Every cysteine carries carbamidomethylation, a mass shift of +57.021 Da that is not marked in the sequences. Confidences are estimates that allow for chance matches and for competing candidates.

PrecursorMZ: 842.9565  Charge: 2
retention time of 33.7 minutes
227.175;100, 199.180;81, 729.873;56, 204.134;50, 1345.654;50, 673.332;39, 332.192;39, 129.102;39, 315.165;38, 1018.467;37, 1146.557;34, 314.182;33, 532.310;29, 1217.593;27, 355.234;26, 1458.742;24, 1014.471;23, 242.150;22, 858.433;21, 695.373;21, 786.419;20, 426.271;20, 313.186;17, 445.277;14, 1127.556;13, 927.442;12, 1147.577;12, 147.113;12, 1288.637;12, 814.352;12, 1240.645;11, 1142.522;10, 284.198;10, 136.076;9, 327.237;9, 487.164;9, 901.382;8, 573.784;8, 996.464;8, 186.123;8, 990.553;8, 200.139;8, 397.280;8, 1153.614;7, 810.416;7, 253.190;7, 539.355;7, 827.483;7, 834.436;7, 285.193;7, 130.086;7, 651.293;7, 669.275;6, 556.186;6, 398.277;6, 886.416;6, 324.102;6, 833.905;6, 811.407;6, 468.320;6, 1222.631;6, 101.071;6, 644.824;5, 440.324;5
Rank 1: ILIGAAKCYYSIQGK
Match confidence: 0.99
Modifications: only the fixed ones | Monoisotopic mass: 1683.9018 Da | Precursor error: -2.0 ppm | Share of listed intensity explained: 84% | Measured neutral mass: 1683.898 Da | Order not fixed by the main ion series: none
Marked peaks: y1+ = 147.113, y2+ = 204.134, y3+ = 332.192, y4+ = 445.277, y5+ = 532.310, y6+ = 695.373, y7+ = 858.433, y8+ = 1018.467, y9+ = 1146.557, y9++ = 573.784, y10+ = 1217.593, y11+ = 1288.637, y11++ = 644.824, y12+ = 1345.654, y12++ = 673.332, y13+ = 1458.742, y13++ = 729.873, y14++ = 786.419, b2+ = 227.175, b4+ = 397.280, b5+ = 468.320, b6+ = 539.355, b8+ = 827.483, b9+ = 990.553, b10+ = 1153.614, b11+ = 1240.645, y1-H2O+ = 129.102, y1-NH3+ = 130.086, y2-H2O+ = 186.123, y3-H2O+ = 314.182, y3-NH3+ = 315.165, b11-H2O+ = 1222.631, a2+ = 199.180, a5+ = 440.324, prec-NH3++ = 834.436, internal AK = 200.139, internal IQ = 242.150, internal LIG = 284.198, internal IGAA = 313.186, internal CY = 324.102, internal LIGA = 355.234, internal CYY = 487.164, imm(Q) = 101.071, imm(Y) = 136.076

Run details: The sample: run type: standard. Fragment ions were generated by HCD. Sample: chemically synthesised peptides.